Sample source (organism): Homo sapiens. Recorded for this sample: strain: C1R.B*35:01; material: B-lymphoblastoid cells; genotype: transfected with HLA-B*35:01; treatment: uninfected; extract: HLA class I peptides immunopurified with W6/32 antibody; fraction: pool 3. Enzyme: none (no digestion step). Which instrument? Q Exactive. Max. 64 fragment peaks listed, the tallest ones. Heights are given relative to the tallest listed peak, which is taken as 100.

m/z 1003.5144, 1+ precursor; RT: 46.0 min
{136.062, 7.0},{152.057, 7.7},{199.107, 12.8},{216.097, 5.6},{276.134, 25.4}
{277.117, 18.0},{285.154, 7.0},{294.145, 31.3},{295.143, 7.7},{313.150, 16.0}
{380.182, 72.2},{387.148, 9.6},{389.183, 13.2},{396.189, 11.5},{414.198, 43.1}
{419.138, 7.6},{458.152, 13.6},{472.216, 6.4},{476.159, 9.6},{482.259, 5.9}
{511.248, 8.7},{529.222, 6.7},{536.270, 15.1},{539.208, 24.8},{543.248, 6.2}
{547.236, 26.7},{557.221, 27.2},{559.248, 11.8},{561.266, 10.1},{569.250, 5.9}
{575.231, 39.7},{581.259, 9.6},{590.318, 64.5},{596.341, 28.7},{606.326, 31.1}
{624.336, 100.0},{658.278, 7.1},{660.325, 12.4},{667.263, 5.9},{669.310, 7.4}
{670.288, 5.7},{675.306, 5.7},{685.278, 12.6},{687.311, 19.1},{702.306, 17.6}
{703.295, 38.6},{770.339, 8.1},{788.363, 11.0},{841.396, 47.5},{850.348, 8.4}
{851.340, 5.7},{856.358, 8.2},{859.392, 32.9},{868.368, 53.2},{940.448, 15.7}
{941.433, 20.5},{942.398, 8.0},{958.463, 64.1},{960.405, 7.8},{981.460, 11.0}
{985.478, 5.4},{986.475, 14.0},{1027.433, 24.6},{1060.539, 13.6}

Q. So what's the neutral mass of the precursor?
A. 1002.507 Da, which is the difference m/z − 1.00728 multiplied by 1.

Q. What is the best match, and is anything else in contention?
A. TPSQPLPTY, probability 99%

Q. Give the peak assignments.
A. 199.107 (b2), 295.143 (internal PSQ-18), 313.150 (internal PSQ), 380.182 (y3), 396.189 (b4-18), 414.198 (b4), 511.248 (b5), 590.318 (y5), 596.341 (a6), 606.326 (b6-18), 624.336 (b6), 986.475 (prec-17)